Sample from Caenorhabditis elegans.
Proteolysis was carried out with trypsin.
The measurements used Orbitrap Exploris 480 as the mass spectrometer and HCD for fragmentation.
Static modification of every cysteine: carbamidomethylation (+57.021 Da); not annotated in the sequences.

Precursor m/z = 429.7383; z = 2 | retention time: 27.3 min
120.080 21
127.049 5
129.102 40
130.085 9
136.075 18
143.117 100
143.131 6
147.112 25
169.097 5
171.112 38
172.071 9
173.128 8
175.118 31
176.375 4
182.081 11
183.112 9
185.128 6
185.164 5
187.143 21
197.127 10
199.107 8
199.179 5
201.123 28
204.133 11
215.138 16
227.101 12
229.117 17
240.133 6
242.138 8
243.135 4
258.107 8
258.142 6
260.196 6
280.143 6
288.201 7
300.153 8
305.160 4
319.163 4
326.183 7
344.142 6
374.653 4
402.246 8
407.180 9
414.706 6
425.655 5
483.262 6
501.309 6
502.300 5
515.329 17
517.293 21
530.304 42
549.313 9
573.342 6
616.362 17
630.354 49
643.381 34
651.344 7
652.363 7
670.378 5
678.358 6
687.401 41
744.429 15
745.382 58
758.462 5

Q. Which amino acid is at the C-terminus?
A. That is arginine (R).

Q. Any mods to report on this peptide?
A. No reportable modification.

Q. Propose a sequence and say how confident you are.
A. LDDLNIR
Confidence: probable

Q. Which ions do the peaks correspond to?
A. [(175.12, "y1 +R"), (288.20, "y2 +I"), (402.25, "y3 +N"), (515.33, "y4 +L"), (630.35, "y5 +D"), (745.38, "y6 +D"), (229.12, "b2 +LD"), (344.14, "b3 +D"), (201.12, "a2")]